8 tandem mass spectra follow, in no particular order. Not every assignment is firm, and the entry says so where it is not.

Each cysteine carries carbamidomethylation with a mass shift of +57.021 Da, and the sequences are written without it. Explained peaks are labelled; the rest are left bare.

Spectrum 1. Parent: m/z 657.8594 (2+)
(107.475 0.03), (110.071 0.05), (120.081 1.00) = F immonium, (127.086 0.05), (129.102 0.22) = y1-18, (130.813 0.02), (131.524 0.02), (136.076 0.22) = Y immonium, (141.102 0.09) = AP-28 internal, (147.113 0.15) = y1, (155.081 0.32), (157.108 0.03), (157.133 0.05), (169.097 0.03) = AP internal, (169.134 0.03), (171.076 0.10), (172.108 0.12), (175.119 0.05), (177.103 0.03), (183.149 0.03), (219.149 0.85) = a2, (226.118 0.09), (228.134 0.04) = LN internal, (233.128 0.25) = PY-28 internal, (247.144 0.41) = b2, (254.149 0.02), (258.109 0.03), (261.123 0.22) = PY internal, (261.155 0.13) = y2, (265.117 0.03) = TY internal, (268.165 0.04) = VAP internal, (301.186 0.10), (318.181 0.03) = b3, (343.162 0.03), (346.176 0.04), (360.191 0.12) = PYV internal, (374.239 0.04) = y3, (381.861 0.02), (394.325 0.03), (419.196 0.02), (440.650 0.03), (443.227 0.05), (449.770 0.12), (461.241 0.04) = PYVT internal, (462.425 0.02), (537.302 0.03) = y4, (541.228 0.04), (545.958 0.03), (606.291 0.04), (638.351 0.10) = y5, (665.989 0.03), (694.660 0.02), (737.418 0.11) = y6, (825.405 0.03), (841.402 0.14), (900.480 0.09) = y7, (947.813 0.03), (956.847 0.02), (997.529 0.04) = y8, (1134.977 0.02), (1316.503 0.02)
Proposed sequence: FVAPYVTYLNK
Confidence in the match: very high
Next best: none close
Cleavages seen: 9 of 10 | Protein's organism: Homo sapiens | Observed mass: 1313.704 Da

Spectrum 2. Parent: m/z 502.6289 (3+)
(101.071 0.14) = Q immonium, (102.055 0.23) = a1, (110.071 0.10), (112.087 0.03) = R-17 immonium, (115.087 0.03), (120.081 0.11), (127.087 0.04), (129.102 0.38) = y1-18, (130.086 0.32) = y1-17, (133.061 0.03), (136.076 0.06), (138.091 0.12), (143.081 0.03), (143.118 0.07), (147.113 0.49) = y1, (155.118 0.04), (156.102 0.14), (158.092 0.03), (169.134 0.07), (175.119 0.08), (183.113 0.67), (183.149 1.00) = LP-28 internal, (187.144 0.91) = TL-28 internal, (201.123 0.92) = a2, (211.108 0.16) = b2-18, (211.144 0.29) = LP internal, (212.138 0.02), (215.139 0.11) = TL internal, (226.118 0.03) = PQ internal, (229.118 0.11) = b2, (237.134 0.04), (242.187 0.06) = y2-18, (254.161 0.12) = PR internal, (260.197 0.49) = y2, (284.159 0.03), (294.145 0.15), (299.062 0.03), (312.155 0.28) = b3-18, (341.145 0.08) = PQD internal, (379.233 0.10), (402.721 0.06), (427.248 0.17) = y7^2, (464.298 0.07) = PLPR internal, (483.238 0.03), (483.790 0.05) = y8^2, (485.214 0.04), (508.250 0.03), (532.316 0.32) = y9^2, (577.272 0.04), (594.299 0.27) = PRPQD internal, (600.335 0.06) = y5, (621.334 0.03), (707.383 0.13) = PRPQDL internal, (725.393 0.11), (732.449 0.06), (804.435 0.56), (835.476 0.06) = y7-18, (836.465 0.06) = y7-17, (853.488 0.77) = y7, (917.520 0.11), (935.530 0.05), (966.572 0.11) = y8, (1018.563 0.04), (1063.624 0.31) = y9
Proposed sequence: EVTLPLPRPQDLK
Confidence in the match: very high
Next best: none close
Cleavages seen: 7 of 12 | Protein's organism: Homo sapiens | Observed mass: 1504.865 Da

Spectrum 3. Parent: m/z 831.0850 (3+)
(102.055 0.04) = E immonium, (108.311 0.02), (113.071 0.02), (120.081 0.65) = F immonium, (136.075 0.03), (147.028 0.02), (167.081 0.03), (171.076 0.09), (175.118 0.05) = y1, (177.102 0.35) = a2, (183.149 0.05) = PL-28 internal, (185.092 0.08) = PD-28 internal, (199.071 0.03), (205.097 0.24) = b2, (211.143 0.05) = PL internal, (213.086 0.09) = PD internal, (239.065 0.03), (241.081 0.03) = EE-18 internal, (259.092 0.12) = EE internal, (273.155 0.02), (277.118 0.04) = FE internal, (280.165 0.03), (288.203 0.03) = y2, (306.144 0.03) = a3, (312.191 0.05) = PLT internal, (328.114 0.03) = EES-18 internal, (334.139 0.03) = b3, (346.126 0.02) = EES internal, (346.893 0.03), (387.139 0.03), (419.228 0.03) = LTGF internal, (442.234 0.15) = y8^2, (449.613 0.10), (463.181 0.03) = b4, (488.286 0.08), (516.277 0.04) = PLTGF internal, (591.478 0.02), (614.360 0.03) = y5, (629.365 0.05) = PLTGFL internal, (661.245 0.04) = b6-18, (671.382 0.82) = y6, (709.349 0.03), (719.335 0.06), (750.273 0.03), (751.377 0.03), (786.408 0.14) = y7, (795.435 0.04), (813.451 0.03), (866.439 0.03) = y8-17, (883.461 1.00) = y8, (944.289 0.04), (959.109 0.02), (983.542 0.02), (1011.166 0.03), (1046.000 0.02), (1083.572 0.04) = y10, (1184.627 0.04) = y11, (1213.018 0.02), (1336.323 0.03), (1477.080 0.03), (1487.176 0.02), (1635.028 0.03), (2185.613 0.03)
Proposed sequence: GFEESEPLTGFLTTVPDGPTQLR
Confidence in the match: very high
Next best: none close
Cleavages seen: 11 of 22 | Protein's organism: Homo sapiens | Observed mass: 2490.233 Da

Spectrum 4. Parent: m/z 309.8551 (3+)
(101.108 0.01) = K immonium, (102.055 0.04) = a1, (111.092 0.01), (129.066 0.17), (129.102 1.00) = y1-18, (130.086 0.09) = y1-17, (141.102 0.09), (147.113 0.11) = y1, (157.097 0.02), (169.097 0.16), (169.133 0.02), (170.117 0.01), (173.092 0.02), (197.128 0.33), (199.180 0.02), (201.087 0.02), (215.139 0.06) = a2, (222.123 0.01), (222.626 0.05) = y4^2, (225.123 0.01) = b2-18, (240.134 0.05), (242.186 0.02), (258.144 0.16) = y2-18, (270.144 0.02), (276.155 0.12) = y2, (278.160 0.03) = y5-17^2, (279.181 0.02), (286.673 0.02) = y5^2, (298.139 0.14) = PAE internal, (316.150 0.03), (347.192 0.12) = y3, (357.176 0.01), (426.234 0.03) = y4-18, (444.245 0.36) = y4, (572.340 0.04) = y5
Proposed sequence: EIIKPAEK
Confidence in the match: very high
Next best: none close
Cleavages seen: 5 of 7 | Protein's organism: Homo sapiens | Observed mass: 926.543 Da

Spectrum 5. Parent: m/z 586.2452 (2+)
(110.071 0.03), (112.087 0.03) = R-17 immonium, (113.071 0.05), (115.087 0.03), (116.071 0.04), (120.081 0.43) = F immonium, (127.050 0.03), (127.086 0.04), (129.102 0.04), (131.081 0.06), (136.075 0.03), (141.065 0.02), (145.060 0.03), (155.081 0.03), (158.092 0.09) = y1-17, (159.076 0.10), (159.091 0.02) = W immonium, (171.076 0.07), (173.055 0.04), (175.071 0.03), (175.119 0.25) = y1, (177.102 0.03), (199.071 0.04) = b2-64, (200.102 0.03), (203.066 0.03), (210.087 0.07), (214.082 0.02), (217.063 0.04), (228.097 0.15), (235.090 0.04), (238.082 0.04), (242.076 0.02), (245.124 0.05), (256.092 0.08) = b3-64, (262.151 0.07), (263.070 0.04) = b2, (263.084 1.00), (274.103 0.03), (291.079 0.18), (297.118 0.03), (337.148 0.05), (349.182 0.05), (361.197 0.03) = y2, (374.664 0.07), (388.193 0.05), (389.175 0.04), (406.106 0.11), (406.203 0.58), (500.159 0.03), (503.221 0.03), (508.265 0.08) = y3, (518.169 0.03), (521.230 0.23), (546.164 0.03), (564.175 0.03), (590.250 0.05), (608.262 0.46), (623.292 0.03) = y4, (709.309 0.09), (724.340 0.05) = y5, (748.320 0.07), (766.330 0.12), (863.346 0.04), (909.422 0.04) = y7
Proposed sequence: M(+15.99)DGQTDFWR
Confidence in the match: very high
Next best: none close
Cleavages seen: 6 of 8 | Protein's organism: Homo sapiens | Observed mass: 1170.476 Da

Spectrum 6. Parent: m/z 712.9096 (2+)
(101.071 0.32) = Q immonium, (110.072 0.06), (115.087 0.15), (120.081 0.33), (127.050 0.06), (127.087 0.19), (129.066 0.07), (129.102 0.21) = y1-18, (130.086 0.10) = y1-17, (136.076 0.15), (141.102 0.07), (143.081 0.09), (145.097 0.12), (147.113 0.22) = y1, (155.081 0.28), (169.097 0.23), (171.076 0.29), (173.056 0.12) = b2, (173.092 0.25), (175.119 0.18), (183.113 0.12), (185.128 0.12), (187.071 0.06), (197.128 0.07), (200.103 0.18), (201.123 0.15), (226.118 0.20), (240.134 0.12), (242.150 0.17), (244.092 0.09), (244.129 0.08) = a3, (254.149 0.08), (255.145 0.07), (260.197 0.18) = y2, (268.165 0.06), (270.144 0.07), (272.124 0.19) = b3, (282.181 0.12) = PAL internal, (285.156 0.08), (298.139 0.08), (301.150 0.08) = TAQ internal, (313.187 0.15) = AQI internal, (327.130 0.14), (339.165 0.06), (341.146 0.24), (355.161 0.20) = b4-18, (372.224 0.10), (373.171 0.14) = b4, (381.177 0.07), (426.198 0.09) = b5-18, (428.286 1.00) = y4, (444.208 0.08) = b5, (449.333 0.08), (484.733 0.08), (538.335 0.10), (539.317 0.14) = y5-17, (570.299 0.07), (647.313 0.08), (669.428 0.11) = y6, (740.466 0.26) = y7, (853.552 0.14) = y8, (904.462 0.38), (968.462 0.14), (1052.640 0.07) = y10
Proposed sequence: GDVTAQIALQPALK
Confidence in the match: very high
Next best: none close
Cleavages seen: 10 of 13 | Protein's organism: Homo sapiens | Observed mass: 1423.805 Da

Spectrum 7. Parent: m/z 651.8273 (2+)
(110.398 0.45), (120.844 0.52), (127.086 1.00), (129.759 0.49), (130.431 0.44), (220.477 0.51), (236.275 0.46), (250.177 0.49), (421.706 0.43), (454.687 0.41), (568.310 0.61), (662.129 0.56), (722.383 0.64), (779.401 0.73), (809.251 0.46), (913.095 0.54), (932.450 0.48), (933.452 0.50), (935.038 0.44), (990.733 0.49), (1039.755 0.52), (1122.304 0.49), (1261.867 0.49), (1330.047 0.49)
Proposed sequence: no reliable match
Observed mass: 1301.640 Da

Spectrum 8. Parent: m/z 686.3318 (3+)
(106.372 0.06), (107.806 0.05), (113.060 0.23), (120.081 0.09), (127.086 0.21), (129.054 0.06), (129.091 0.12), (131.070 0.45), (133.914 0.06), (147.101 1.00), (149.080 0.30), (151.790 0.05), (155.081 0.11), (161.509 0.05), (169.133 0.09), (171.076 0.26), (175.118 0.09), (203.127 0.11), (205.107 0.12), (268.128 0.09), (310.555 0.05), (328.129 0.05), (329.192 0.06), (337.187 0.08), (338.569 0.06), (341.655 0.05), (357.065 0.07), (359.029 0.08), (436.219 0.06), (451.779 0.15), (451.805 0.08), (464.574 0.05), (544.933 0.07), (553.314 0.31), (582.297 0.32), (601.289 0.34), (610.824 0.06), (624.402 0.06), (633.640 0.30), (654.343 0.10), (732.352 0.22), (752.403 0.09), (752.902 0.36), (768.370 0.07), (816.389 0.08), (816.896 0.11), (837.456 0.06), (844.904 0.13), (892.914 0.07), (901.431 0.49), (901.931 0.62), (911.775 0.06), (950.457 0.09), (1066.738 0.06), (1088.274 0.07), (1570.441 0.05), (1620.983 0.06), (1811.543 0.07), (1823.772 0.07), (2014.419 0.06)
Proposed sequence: unassigned
Observed mass: 2055.974 Da

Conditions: Material from Homo sapiens was analysed. The proteins had been digested by trypsin. Acquisition instrument: Q Exactive.